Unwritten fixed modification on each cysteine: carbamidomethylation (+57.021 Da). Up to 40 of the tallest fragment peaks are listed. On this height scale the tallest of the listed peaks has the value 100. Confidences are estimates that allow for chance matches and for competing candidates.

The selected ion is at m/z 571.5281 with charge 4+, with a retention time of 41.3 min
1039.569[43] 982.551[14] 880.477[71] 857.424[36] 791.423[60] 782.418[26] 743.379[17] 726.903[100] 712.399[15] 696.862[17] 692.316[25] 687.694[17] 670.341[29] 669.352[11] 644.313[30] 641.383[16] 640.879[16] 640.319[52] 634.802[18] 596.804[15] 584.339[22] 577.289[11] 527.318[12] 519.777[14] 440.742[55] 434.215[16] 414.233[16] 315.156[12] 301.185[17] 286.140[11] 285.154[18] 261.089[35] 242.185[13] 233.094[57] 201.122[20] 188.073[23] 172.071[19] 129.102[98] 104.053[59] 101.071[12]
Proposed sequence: IKGDIGQSTDDDSAPLVHCVR
Reliability: 0.99
Other contenders: none in contention
Mass error: -5.6 ppm
Backbone bonds with an ion: 13 of 20
From protein: Huntingtin (HTT, P42858)
Position in protein: 666-686
Organism: Homo sapiens
Precursor neutral mass: 2282.083 Da
Stretches of unproven order: I1-K2, G3-D4, S8-T9, S13-A14, P15-L16, C19-R21
Labelled peaks:
y3: 434.215
y4^2: 286.140
y5: 670.341
y7: 880.477
y7^2: 440.742
y9^2: 519.777
y10^2: 577.289
y11^2: 634.802
y12^2: 692.316
b2: 242.185
b4: 414.233
b5: 527.318
b6: 584.339
b7: 712.399
imm Q: 101.071

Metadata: Organism(s): Homo sapiens. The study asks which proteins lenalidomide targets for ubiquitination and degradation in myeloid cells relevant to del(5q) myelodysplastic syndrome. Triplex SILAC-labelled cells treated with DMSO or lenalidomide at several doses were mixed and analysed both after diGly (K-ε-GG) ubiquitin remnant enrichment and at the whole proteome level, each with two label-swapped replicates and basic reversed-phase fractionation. Conditions of this sample: extract: whole proteome; method: triplex SILAC (light/medium/heavy), basic reversed-phase fractionation, Q Exactive; silac mix: light lenalidomide 1 uM, medium lenalidomide 10 uM, heavy DMSO; fraction: 19. Proteins were proteolysed with trypsin. Tandem mass spectra were obtained by HCD.